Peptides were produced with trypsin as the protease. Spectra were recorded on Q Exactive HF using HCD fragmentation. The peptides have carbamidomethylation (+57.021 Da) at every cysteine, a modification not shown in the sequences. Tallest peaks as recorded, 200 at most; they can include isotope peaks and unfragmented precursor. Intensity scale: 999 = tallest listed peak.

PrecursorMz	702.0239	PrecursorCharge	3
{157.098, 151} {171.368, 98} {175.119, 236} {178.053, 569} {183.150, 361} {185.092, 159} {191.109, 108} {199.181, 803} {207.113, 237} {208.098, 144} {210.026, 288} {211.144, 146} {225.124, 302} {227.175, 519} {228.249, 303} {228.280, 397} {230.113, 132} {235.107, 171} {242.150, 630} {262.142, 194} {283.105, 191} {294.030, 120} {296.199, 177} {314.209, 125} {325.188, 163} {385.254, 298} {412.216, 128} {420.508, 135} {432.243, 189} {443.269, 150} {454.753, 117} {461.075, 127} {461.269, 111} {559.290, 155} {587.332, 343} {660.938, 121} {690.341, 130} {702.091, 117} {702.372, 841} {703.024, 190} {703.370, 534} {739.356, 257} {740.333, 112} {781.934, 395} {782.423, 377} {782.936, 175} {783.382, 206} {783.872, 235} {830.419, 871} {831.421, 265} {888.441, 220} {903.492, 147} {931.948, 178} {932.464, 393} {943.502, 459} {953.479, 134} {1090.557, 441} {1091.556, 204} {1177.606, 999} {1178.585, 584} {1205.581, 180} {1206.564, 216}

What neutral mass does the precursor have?
From (m/z − 1.00728) × 3 we get 2103.050 Da.

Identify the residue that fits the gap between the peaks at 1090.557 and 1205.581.
The spacing of 115.024 matches aspartate (D), whose residue mass is 115.027.

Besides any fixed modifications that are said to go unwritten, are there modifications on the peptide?
None.

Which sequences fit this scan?
#1 LQSPINFVDHTLCFGLDK, 0.99

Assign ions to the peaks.
b2-NH3 225.124, b2 242.150, y2 262.142, internal PIN 325.188, y4 432.243, y6 739.356, b7-H2O 782.423, y13^2+ 783.382, y15^2+ 888.441, y16^2+ 931.948, y8 953.479, y9 1090.557, y9 isotope 1091.556, y10 1205.581

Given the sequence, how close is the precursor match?
Compared with the calculated m/z (702.0226), the error amounts to +1.9 ppm.

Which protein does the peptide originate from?
Lipid storage droplets surface-binding protein 2-like (LOC112454717, A0A6J1PQN8, Temnothorax curvispinosus), residues 129 to 146; number of other genes with the same peptide: 1.

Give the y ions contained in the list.
y2, y4, y6, y8, y9, y10, y13, y15 and y16.

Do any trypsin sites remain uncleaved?
Count: 0.